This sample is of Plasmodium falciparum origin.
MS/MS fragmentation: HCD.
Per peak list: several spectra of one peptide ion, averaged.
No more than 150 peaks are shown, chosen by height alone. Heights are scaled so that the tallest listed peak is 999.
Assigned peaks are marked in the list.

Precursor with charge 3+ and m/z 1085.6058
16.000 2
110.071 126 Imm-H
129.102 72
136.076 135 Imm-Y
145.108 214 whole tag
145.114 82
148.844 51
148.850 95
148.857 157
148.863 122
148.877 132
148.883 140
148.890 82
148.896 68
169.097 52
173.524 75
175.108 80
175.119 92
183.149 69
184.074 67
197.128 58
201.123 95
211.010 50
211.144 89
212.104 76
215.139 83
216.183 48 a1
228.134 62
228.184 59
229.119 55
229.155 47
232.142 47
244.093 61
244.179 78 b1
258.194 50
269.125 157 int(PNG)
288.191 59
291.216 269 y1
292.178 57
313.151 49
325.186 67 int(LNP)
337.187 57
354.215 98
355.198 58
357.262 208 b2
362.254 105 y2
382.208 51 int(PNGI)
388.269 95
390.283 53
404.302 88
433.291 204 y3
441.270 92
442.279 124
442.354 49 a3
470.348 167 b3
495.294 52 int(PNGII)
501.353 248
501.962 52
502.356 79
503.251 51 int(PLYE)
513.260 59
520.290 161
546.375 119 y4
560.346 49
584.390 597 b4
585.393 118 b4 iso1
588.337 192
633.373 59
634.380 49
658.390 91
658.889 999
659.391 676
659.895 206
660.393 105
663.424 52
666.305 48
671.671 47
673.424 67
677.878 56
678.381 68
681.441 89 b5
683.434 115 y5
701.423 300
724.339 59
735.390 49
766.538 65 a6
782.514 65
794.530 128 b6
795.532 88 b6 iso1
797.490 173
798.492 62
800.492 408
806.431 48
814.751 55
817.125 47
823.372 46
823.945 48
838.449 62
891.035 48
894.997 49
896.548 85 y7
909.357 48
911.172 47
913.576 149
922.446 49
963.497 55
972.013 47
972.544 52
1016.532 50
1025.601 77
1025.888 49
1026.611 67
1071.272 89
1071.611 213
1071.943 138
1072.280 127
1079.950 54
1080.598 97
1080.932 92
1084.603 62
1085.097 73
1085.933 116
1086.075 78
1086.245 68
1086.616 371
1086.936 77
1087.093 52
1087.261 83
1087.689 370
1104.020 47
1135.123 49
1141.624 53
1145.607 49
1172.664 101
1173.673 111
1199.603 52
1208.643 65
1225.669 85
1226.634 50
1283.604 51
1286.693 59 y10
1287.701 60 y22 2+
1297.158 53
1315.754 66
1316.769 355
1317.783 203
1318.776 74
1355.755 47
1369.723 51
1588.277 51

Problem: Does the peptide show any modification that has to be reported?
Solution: Yes. On the peptide: an iTRAQ 4-plex tag on the N-terminus and an iTRAQ 4-plex tag on K27.

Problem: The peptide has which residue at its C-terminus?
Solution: Lysine (K).

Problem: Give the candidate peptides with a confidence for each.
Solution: [iTRAQ4plex]-VLLNPLYEPNGIITSSLFDQNVHLAAK[iTRAQ4plex]
Match confidence: 99%

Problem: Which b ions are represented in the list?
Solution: b1, b2, b3, b4, b5 and b6.

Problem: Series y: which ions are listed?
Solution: y1, y2, y3, y4, y5, y7, y10 and y22.